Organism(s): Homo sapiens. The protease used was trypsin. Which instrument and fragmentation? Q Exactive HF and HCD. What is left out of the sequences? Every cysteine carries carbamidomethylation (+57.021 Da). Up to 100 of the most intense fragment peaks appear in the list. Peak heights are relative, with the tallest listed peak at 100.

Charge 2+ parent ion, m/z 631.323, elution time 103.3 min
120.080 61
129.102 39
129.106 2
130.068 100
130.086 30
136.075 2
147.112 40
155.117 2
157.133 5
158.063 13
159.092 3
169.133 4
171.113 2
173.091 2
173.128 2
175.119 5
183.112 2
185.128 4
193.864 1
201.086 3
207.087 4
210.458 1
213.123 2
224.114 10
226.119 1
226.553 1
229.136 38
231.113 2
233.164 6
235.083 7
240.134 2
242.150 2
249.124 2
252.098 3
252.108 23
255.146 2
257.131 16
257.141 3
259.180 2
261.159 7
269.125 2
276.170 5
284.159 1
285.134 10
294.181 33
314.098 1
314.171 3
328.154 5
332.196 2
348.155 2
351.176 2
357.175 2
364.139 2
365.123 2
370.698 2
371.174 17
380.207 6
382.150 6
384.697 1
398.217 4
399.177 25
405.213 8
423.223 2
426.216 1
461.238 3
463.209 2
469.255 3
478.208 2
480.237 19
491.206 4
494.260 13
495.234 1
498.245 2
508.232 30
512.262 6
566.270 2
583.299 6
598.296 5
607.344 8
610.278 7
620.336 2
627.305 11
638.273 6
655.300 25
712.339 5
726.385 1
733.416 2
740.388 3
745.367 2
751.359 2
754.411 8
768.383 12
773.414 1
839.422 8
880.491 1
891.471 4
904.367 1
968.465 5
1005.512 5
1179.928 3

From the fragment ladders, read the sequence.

Charge 2+ and m/z 631.323 put the neutral mass of the precursor at 1260.631 Da.

y series from the C-terminal end, starting value H2O + H+ (19.018):
y1 147.112: +128.094 = K
y2 294.181: +147.069 = F
y3 423.223: +129.042 = E
y4 494.260: +71.037 = A
y5 607.344: +113.084 = L/I
y6 754.411: +147.067 = F
y7 891.471: +137.060 = H
y8 1005.512: +114.041 = N
From the final y ion to the full peptide (MH+): 256.13 = possibly Q + Q

The b ladder begins at 1.007 (a proton) and is read from the N-terminus:
b1 158.063: +157.056 = M with the terminal +26.02
b2 257.131: +99.068 = V
b3 371.174: +114.043 = N
b4 508.232: +137.058 = H
b5 655.300: +147.068 = F
b6 768.383: +113.083 = L/I
b7 839.422: +71.039 = A
b8 968.465: +129.043 = E
How far from the last b ion to MH+ minus water? 275.16 = a gap consistent with F + K

The match is (+26.02)-MVNHFIAEFK (calculated mass 1260.633 Da). Telling L from I takes more than these masses.

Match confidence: fairly confident
Identified fragments:
- 130.068: a1
- 120.080: Imm-F
- 147.112: y1
- 129.102: y1-18
- 229.136: a2
- 294.181: y2
- 508.232: b4
- 130.086: y1-17
- 655.300: b5
- 399.177: int. NHF
- 252.108: int. NH
- 480.237: a4
- 371.174: b3
- 257.131: b2
- 158.063: b1
- 494.260: y4
- 768.383: b6
- 627.305: a5
- 224.114: int. NH-28
- 285.134: int. HF
- 839.422: b7
- 607.344: y5
- 754.411: y6
- 405.213: y3-18
- 261.159: int. FI
- 512.262: int. NHFI
- 638.273: b5-17
- 233.164: int. FI-28
- 328.154: b5^2+
- 276.170: y2-18
- 1005.512: y8
- 157.133: int. IA-28
- 968.465: b8
- 891.471: y7
- 491.206: b4-17
- 185.128: int. IA
- 398.217: int. HFI
- 201.086: int. AE
- 469.255: int. HFIA
- 461.238: int. FIAE
- 314.171: int. IAE
- 740.388: a6
- 257.141: int. HF-28
- 332.196: int. FIA
- 351.176: int. VNH
- 423.223: y3
- 498.245: int. VNHF
- 751.359: b6-17
- 348.155: int. AEF
- 173.091: int. AE-28
- 384.697: b6^2+